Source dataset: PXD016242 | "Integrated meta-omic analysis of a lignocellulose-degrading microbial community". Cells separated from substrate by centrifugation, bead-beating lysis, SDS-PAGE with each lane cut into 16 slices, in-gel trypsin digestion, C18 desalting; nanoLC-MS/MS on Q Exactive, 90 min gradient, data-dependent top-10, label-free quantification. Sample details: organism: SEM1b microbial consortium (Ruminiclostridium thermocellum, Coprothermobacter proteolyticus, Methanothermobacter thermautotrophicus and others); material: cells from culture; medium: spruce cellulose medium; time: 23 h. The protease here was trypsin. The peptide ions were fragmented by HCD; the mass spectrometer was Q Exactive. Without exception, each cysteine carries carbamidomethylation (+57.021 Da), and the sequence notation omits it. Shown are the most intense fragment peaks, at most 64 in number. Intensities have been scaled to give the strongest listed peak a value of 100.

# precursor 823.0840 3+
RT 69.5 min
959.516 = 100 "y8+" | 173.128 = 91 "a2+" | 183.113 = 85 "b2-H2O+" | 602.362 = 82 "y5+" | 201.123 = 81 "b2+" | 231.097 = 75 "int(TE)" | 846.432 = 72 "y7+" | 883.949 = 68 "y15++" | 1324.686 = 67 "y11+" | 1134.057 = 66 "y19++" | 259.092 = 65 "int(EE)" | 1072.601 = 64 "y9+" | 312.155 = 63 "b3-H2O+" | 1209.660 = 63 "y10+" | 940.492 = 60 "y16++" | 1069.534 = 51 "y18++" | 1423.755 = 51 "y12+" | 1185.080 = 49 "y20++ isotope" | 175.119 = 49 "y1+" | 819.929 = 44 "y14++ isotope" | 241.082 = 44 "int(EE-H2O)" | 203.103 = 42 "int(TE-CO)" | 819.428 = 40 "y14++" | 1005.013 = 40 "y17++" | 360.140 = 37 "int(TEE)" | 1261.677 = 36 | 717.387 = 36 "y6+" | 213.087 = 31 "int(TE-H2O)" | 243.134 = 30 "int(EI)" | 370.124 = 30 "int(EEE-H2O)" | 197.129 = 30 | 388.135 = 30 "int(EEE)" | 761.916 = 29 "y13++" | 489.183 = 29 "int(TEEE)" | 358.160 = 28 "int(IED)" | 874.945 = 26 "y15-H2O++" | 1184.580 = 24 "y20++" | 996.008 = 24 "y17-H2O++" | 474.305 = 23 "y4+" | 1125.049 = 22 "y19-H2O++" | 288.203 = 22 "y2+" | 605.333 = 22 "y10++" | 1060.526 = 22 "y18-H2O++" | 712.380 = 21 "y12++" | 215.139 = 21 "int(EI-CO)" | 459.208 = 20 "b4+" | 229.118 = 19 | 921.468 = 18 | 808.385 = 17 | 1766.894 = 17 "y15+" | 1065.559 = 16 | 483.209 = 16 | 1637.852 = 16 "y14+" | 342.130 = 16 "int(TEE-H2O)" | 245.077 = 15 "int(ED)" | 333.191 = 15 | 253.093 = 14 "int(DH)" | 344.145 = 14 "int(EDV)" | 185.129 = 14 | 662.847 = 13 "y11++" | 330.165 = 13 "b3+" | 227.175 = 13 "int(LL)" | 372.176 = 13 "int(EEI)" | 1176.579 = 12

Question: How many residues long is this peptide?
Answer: 21 residues long.

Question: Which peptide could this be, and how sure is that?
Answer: VTEEEIEDVVDHLLEDQSVIR (0.99)

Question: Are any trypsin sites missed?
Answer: It has none.

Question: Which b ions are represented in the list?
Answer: b2, b3 and b4.

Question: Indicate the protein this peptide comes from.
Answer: Trigger factor (tig, B5Y8Q5, Coprothermobacter proteolyticus), residues 130 to 150.